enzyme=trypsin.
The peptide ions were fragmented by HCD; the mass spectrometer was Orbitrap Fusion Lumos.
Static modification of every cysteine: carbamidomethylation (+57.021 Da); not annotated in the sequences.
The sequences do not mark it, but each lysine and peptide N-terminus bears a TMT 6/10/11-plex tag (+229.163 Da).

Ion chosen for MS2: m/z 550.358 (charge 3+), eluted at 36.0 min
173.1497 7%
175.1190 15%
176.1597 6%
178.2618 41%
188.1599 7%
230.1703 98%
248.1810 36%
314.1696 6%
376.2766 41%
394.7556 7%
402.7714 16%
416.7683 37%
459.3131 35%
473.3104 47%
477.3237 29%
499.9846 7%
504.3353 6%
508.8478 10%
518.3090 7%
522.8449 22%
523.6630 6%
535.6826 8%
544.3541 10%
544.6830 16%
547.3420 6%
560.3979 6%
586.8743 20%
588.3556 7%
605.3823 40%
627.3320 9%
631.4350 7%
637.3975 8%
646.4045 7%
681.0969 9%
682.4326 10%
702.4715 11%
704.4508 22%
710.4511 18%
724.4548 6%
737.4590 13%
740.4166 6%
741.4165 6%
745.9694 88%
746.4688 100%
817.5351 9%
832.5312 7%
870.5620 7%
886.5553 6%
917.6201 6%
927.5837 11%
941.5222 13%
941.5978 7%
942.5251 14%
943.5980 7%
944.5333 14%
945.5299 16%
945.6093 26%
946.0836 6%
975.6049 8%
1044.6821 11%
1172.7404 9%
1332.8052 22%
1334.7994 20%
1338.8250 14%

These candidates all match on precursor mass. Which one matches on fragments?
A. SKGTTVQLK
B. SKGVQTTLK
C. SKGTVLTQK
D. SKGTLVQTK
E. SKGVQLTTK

D
Matches (b and y ions) = 6 for A, 3 for B, 10 for C, 15 for D and 6 for E.

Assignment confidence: confident, 99%
Ions assigned: 230.1703 tag ion, 473.3104 b5++, 376.2766 y1, 605.3823 y3, 416.7683 b4++, 459.3131 y2-H2O, 477.3237 y2, 945.6093 b5, 522.8449 b6++, 704.4508 y4, 586.8743 b7++, 544.6830 prec-NH3+++, 1044.6821 b6, 544.3541 prec-H2O+++, 817.5351 y5, 1172.7404 b7, 975.6049 y7, 637.3975 b8++, 588.3556 y3-NH3, 832.5312 b4, 917.6201 a5